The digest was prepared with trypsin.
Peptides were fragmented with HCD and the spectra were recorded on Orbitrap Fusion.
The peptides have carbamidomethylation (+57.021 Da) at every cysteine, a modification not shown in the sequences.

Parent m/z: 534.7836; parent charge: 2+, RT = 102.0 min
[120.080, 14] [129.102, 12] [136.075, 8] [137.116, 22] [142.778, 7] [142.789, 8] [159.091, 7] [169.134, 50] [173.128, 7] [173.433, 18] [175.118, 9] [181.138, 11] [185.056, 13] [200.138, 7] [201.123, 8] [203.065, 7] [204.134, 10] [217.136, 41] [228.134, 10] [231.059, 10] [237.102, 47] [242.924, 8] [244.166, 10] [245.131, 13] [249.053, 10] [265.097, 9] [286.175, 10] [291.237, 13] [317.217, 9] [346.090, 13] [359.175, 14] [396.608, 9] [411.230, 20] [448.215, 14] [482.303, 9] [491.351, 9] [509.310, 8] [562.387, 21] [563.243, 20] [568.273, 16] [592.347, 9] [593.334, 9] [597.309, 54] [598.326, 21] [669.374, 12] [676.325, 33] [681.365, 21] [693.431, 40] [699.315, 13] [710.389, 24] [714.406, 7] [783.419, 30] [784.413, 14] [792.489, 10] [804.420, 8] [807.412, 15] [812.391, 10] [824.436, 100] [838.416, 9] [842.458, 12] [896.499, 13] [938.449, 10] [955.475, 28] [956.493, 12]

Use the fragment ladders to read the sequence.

With m/z 534.7836 and charge 2+, the precursor has a neutral mass of 1067.553 Da.

Here is the y series, read from the C-terminus and starting from water plus a proton (19.018):
y1 181.138: +162.120 = R(+6.02)
y3 411.230: +230.092 = possibly E + T, or M + V
y4 597.309: +186.079 = W
y5 710.389: +113.080 = L/I
y6 824.436: +114.047 = N
y7 955.475: +131.039 = M
Mass difference, last y ion to MH+: 113.08 = L/I

b ions, from the N-terminus, starting at a proton (1.007):
b2 245.131: +244.124 = possibly F + P, or L/I + M
b3 359.175: +114.044 = N

Combined: LMNLW[230.092]R(+6). These steps give only the mass of each gap. L is written for L/I.

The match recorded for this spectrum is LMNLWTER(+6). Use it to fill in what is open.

TE accounts for the 230.092 gap (calc. 230.090).
Its calculated mass is 1067.553 Da, and the precursor gives 1067.553.

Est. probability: 0.99
Marked peaks: 159.091 (Imm-W), 181.138 (y1+), 217.136 (a2+), 245.131 (b2+), 359.175 (b3+), 411.230 (y3+), 597.309 (y4+), 710.389 (y5+), 807.412 (y6-NH3+), 824.436 (y6+), 938.449 (y7-NH3+), 955.475 (y7+)